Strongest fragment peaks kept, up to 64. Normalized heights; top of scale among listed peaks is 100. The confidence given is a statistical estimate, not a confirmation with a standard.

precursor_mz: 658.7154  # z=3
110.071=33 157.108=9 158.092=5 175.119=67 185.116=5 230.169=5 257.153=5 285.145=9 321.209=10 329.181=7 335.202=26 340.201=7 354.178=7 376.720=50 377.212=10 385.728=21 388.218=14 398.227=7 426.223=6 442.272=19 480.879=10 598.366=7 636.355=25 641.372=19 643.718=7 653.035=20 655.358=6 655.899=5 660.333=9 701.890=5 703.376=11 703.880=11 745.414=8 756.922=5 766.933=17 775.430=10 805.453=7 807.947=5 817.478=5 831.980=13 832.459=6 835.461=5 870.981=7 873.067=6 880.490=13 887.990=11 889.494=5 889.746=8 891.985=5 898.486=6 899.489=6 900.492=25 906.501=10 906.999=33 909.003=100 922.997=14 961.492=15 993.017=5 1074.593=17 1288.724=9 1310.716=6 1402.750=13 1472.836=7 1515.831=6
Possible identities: {"(tmtpro)-HLNTLLGERPVQHR": 0.90}
Modified residues: a TMTpro tag on the N-terminus; Molecular formula: C80[13C]7H145N27[15N]2O23; Precursor mass error: +0.0 ppm; From protein: Macrophage-capping protein (CAPG, P40121); Residues: 83-96; Taxon: Homo sapiens; Precursor neutral mass: 1973.124 Da; Termini: one end was not made by the enzyme; Stretches of unproven order: L2-N3, L5-R9, P10-Q12
Matched peaks:
110.071 imm H
157.108 y1-H2O
158.092 y1-NH3
175.119 y1
329.181 internal LNT
335.202 b3^2
376.720 b4-H2O^2
377.212 b4-NH3^2
385.728 b4^2
388.218 y6-NH3^2
442.272 b1
636.355 y5
653.035 precursor-NH3^3
766.933 y13^2
775.430 y6-NH3
831.980 b12^2
961.492 y8-NH3
1402.750 y12-NH3
1515.831 y13-NH3

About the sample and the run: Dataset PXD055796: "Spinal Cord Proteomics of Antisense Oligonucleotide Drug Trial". Material from Homo sapiens was analysed. The sample: run type: fraction series; material: spinal cord tissue; extract: high-pH reversed-phase peptide fraction; fraction: 06. Peptides were produced with trypsin as the protease. Peptides were fragmented with HCD and the spectra were recorded on Orbitrap Astral.